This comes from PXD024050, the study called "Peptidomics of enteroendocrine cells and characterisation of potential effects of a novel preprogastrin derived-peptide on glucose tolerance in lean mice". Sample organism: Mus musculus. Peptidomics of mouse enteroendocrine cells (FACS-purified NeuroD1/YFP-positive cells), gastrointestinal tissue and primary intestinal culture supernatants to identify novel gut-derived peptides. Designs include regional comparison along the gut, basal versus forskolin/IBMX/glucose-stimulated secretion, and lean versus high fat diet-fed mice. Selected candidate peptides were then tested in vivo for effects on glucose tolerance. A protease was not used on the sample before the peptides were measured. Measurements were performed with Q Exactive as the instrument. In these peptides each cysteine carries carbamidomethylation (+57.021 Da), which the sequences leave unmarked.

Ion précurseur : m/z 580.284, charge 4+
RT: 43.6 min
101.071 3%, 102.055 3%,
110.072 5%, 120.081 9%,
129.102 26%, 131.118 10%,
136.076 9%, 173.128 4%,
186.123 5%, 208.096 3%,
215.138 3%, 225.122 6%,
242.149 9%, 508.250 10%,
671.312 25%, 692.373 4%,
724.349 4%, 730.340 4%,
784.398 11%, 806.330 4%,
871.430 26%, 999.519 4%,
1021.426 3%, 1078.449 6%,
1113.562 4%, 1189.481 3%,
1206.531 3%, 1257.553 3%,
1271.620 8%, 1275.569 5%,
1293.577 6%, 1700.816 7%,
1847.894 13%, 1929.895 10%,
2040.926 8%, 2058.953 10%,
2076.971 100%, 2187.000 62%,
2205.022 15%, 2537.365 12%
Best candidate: IQGGDFTRGDGTGGKSIYGERF (99%)
Modifications: none
Chemical formula: C100H152N30O34
Calculated mass: 2317.1087 Da
Bonds covered: 11 of 21
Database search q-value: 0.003
From protein: Peptidyl-prolyl cis-trans isomerase B (Ppib, P24369)
Protein's organism: Mus musculus
Neutral mass: 2317.107 Da
Order taken from the database: G3-D5, T7-D10, G11-T12, G19-F22
What each peak is: 2076.971 = y20; 2187.000 = y21-H2O; 871.430 = y7; 671.312 = y5; 2205.022 = y21; 1847.894 = y17; 784.398 = y6; 2058.953 = y20-H2O; 508.250 = y4; 120.081 = imm(F); 242.149 = b2; 136.076 = imm(Y); 1271.620 = y12; 1700.816 = y16; 225.122 = b2-NH3; 186.123 = internal GK; 724.349 = b15++; 1113.562 = y10; 999.519 = y8; 101.071 = imm(Q); 102.055 = imm(E)